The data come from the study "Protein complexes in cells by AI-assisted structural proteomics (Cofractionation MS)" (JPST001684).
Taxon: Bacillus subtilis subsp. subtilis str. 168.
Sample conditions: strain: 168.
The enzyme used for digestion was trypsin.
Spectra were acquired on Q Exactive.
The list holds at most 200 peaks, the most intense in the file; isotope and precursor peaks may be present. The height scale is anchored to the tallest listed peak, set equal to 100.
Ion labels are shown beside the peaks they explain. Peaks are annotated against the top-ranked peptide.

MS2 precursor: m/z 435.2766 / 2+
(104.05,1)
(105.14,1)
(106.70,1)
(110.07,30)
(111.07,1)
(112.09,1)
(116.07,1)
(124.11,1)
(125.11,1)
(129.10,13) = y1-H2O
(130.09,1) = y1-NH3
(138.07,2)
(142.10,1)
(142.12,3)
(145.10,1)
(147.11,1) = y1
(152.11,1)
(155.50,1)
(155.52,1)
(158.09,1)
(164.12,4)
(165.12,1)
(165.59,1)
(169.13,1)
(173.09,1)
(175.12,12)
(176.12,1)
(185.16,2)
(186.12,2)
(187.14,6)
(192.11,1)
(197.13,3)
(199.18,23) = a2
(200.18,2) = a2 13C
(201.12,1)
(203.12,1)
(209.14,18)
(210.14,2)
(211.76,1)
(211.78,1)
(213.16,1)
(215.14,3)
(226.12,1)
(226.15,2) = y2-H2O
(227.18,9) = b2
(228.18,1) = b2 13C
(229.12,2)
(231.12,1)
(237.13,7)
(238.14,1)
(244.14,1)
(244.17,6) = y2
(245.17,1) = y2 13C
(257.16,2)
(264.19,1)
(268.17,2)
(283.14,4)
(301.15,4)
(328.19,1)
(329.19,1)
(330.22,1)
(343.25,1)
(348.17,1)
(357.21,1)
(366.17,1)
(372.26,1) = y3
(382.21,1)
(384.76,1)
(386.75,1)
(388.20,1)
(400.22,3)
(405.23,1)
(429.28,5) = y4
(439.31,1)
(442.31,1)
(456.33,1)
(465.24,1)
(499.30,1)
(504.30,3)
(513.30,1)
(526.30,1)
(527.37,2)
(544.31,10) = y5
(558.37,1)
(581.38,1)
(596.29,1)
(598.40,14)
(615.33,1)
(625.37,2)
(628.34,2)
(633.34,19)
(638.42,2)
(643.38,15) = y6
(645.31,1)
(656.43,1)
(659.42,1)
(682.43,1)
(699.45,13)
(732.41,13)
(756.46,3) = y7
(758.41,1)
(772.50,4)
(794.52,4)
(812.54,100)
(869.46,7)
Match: ILVN(+0.98)GKPK
Conf.: very strong
Mods: deamidation on N4 | Formula: C40H72N10O11 | Monoisotopic mass: 868.5382 Da | Mass error: +0.5 ppm | Backbone bonds with an ion: 7 of 7 | Protein: Large ribosomal subunit protein bL28 (rpmB, P37807) | Position in protein: 38-45 | Residues the ladder does not order: none